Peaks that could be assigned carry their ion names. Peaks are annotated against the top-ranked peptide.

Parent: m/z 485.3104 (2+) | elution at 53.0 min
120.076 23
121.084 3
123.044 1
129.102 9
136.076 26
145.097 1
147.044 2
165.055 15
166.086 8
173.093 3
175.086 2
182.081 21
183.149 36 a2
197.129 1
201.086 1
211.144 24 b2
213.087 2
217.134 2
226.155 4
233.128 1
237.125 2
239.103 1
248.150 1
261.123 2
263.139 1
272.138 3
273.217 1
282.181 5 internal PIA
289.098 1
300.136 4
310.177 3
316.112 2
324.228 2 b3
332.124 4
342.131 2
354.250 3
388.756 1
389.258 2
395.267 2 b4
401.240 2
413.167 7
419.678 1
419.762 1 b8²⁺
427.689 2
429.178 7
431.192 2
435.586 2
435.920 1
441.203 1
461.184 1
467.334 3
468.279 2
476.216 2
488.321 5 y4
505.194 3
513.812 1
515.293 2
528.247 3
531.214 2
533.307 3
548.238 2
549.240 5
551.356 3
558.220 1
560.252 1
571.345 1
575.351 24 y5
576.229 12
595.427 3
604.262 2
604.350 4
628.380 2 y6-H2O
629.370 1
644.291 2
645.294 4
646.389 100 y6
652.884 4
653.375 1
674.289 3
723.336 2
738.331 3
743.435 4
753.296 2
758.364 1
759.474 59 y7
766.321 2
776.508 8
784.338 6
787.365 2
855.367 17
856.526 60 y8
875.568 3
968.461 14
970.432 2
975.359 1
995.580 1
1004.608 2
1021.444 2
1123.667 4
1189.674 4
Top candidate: LPIASSIRL
Estimated probability: 99%
Chemical formula: C44H80N12O12 | Monoisotopic mass: 968.6019 Da | Explained intensity: 49% | Backbone bonds with an ion: 6 of 8 | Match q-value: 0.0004 | From protein: Tuberin (TSC2, P49815) | Location: 604-612

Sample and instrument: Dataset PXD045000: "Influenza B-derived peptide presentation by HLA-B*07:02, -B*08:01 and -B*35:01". Sample origin: Homo sapiens. The sample: strain: C1R.B*35:01; material: B-lymphoblastoid cells; genotype: transfected with HLA-B*35:01; treatment: uninfected; extract: HLA class I peptides immunopurified with W6/32 antibody; fraction: pool 6. The spectra come from peptides that were not subjected to protease digestion. Run on Q Exactive.